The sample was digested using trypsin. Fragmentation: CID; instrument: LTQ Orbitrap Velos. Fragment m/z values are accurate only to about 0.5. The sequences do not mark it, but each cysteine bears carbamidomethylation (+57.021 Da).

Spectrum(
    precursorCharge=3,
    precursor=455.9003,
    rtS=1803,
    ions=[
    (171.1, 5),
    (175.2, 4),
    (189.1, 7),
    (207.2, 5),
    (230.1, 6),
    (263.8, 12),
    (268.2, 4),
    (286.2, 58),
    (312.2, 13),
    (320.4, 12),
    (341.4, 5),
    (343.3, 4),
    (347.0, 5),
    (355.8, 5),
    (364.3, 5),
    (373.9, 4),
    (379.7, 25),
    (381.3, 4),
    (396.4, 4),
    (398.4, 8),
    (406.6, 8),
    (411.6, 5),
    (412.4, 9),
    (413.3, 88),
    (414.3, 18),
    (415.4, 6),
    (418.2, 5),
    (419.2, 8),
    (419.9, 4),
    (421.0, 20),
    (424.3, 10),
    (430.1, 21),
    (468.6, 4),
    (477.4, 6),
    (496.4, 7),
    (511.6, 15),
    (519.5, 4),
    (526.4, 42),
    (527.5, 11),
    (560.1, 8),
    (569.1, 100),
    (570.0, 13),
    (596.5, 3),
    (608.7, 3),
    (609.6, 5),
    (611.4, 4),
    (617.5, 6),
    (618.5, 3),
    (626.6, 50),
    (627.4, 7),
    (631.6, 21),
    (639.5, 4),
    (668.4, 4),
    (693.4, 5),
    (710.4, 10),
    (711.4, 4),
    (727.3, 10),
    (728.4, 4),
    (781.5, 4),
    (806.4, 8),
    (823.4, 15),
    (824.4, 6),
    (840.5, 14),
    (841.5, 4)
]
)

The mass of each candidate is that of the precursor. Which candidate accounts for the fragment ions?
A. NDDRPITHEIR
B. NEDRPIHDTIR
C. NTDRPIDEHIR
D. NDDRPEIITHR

Option: D; peptide: NDDRPEIITHR.

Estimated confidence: confident, 99%
Assigned peaks:
| m/z | ion |
|---|---|
| 175.2 | y1 |
| 230.1 | b2 |
| 263.8 | y4++ |
| 312.2 | y2 |
| 320.4 | y5++ |
| 364.3 | b6++ |
| 379.7 | y9+++ |
| 413.3 | y3 |
| 414.3 | y3 isotope |
| 421.0 | b7++ |
| 424.3 | y7-H2O++ |
| 477.4 | b8++ |
| 511.6 | y8++ |
| 526.4 | y4 |
| 527.5 | y4 isotope |
| 569.1 | y9++ |
| 596.5 | b10++ |
| 626.6 | y10++ |
| 639.5 | y5 |
| 710.4 | b6-NH3 |
| 711.4 | b6-NH3 isotope |
| 727.3 | b6 |
| 728.4 | b6 isotope |
| 823.4 | b7-NH3 |
| 824.4 | b7-NH3 isotope |
| 840.5 | b7 |
| 841.5 | b7 isotope |